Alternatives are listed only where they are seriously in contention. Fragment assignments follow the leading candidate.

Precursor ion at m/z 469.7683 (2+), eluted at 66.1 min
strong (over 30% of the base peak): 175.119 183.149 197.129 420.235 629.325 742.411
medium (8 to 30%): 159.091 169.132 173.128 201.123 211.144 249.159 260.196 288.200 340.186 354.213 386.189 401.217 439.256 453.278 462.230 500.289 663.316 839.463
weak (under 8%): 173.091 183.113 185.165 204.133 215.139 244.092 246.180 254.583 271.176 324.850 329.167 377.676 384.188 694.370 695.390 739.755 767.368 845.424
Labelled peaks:
y1 +R 175.119
y3 +PE 401.217
y5 +EV 629.325
y6 +I 742.411
y7 +P 839.463
y7^2 420.235
b2 +VP 197.129
b4 +IE 439.256
y3-17 384.188
a2 169.132
int PI-28 183.149
int PI 211.144
int PIE 340.186
Possible sequences:
1) VPIEVPER (almost certain, 99%)
Modified residues: none
Theoretical neutral mass: 937.5233 Da
Error: -1.3 ppm
Bond coverage: 6 of 7
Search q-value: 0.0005

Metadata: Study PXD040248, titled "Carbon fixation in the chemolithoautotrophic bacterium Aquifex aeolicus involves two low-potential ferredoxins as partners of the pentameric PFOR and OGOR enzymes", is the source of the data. Species sampled: Aquifex aeolicus. Conditions of this sample: strain: VF5; material: cells; medium: SME mineral medium with thiosulfate under H2/CO2; time: late exponential phase; extract: total protein extract (5% SDS), S-Trap digestion. The protease here was trypsin. MS/MS on Q Exactive, fragmentation by HCD.